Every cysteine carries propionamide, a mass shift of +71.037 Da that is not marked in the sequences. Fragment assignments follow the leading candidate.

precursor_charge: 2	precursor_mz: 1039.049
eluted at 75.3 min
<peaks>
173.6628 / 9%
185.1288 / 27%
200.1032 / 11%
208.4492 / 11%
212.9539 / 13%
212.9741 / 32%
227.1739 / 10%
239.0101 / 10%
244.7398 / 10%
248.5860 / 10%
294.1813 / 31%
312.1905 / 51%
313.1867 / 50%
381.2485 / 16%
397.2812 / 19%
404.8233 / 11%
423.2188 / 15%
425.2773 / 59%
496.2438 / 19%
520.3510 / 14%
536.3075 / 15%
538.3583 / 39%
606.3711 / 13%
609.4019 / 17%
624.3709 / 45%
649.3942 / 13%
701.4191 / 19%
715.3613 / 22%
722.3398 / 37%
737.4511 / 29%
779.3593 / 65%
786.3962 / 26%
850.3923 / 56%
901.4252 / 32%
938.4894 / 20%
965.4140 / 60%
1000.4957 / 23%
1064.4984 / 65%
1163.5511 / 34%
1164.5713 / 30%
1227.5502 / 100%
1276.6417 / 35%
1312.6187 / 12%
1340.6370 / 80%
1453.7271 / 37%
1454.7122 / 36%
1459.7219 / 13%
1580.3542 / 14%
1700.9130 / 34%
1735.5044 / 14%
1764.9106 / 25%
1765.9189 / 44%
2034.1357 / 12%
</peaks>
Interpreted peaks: 1227.5502 (y11), 1340.6370 (y12), 779.3593 (y7), 1064.4984 (y10), 965.4140 (y9), 425.2773 (internal-PTLL), 850.3923 (y8), 312.1905 (internal-PTL), 313.1867 (b3), 624.3709 (b6), 1765.9189 (y16 13C), 538.3583 (internal-PTLLL), 722.3398 (y6), 1453.7271 (y13), 1276.6417 (y12-CH4SO), 1163.5511 (y11-CH4SO), 1700.9130 (y16-CH4SO), 901.4252 (y9-CH4SO), 294.1813 (internal-PTL-H2O), 737.4511 (b7), 185.1288 (b2), 786.3962 (y8-CH4SO), 1764.9106 (y16), 1000.4957 (y10-CH4SO), 715.3613 (y7-CH4SO), 701.4191 (internal-PTLLLY), 496.2438 (y4), 200.1032 (internal-AQ), 227.1739 (internal-LL)
Call: IAQPTLLLYVDAGPETM[Oxidation]TK
Chance of being right: 0.99
Protein: Adenylate kinase isoenzyme 1 (AK1, P00570); Protein positions: 109-127; Precursor neutral mass: 2076.083 Da; Order not shown by the fragments: I1-A2, P4-L6, P14-E15, T16-K19

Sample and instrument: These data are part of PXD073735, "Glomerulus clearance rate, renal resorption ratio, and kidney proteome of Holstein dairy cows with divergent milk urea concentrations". The sample material stems from Bos taurus. Conditions of this sample: strain: German Holstein; material: kidney cortex and medulla; medium: total mixed ration, 15% crude protein. The protease used was trypsin. Spectra were acquired on Q Exactive HF.